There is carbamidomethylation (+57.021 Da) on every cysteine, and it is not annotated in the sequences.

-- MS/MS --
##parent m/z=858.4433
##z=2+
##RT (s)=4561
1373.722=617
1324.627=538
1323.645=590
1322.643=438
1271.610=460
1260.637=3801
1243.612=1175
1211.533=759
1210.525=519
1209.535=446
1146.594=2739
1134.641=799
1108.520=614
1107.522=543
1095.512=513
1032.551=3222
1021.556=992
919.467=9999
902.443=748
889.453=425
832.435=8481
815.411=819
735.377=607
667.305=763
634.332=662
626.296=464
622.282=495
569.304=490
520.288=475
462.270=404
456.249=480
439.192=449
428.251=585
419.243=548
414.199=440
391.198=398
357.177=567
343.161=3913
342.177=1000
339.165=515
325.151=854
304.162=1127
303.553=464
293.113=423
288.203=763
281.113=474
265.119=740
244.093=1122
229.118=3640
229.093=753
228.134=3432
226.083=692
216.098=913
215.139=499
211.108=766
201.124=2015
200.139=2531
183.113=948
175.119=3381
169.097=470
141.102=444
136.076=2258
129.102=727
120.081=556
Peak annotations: 175.12 (y1) | 288.20 (y2) | 419.24 (y3) | 520.29 (y4) | 634.33 (y5) | 735.38 (y6) | 832.44 (y7) | 919.47 (y8) | 1032.55 (y9) | 1146.59 (y10) | 1260.64 (y11) | 1373.72 (y12) | 229.12 (b2) | 343.16 (b3) | 456.25 (b4) | 815.41 (y7-NH3) | 902.44 (y8-NH3) | 1243.61 (y11-NH3) | 211.11 (b2-H2O) | 325.15 (b3-H2O) | 667.31 (b6-NH3) | 201.12 (a2) | 428.25 (a4) | 200.14 (int(NL-CO)) | 216.10 (int(TN)) | 226.08 (int(EN-H2O)) | 228.13 (int(NL)) | 229.09 (int(NN)) | 244.09 (int(EN)) | 339.17 (int(ENL-H2O)) | 342.18 (int(NLN)) | 357.18 (int(ENL)) | 414.20 (int(PTNT))
Rank 1: VENLNNLSPTNTMLR - very high
Formula: C71H122N22O25S | Theoretical neutral mass: 1714.8672 Da | Mass error: +2.8 ppm | Intensity explained: 76% | Bond coverage: 13 of 14 | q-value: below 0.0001 | Measured neutral mass: 1714.872 Da | Residues the ladder does not order: V1-E2

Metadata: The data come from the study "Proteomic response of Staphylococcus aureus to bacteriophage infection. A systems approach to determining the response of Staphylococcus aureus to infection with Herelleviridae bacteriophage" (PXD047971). The origin of the sample is Staphylococcus aureus. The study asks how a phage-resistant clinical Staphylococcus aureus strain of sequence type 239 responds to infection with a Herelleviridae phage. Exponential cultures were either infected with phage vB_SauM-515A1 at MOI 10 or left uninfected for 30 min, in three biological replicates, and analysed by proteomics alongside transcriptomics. Recorded for this sample: strain: SA191REV (sequence type 239); material: cells; medium: LB. Proteins were subjected to digestion with trypsin. Measurements were performed with Q Exactive HF as the instrument.